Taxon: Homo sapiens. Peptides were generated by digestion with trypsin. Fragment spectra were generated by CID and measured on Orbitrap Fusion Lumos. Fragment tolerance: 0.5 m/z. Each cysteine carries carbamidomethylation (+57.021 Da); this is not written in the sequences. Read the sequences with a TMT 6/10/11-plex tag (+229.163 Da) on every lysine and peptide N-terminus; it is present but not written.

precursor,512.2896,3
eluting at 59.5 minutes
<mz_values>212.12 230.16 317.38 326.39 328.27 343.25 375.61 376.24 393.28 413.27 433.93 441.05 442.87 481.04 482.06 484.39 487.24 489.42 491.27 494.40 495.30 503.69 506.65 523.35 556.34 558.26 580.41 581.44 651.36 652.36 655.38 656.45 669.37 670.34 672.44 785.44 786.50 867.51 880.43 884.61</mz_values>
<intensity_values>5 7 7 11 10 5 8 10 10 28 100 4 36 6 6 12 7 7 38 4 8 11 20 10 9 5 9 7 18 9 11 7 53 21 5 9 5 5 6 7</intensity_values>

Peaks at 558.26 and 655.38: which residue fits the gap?
A gap of 97.12 fits proline (P), residue mass 97.05.

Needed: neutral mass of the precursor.
It is 1533.847 Da, since (m/z − 1.00728) × 3 gives that value.

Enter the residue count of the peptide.
Its length is 12 residues.

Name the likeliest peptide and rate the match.
NPDIPNPALAQR 0.99

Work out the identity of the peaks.
328.27 y(6)++; 413.27 a(2)+; 433.93 y(8)++; 487.24 y(4)+; 489.42 b(7)++; 506.65 parent-H2O+++; 556.34 b(3)+; 558.26 y(5)+; 651.36 b(4)-H2O+; 655.38 y(6)+; 669.37 b(4)+; 670.34 b(4)+ isotope; 880.43 b(6)+

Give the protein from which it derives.
SWI/SNF-related matrix-associated actin-dependent regulator of chromatin subfamily A member 1 (SMARCA1, P28370), residues 806 to 817.

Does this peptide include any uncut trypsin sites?
None were missed.

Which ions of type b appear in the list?
b3, b4, b6 and b7.

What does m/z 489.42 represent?
The signal at m/z 489.42 is annotated b(7)++: the first 7 residues (NPDIPNP), charge 2+.